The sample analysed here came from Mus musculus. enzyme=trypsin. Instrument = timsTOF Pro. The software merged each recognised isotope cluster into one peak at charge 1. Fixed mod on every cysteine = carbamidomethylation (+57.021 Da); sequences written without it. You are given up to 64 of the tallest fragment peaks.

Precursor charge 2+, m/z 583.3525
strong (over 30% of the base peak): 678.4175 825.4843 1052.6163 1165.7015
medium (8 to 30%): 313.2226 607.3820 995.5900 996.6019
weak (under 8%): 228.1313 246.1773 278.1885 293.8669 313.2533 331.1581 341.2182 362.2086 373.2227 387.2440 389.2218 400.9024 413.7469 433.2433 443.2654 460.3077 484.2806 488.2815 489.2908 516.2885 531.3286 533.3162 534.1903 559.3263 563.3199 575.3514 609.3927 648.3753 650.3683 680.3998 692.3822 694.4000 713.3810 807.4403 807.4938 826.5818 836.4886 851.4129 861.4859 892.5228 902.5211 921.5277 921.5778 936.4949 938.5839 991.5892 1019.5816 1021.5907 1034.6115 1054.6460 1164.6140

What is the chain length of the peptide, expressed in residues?
The peptide has 10 residues.

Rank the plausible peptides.
IGGIFAFK[+86.0368]VK 90%

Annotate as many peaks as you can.
y2 (246.1773) | y3 (460.3077) | y4 (607.3820) | y5 (678.4175) | y6 (825.4843) | y7 (938.5839) | y8 (995.5900) | y9 (1052.6163) | b3 (228.1313) | b4 (341.2182) | b5 (488.2815) | b6 (559.3263) | b9 (1019.5816) | y7-NH3 (921.5277) | b8-H2O (902.5211) | a4 (313.2226) | a6 (531.3286) | a9 (991.5892) | parent (1165.7015) | int(FK[+86.0368]) (362.2086) | int(AFK[+86.0368]) (433.2433)

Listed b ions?
b3, b4, b5, b6 and b9.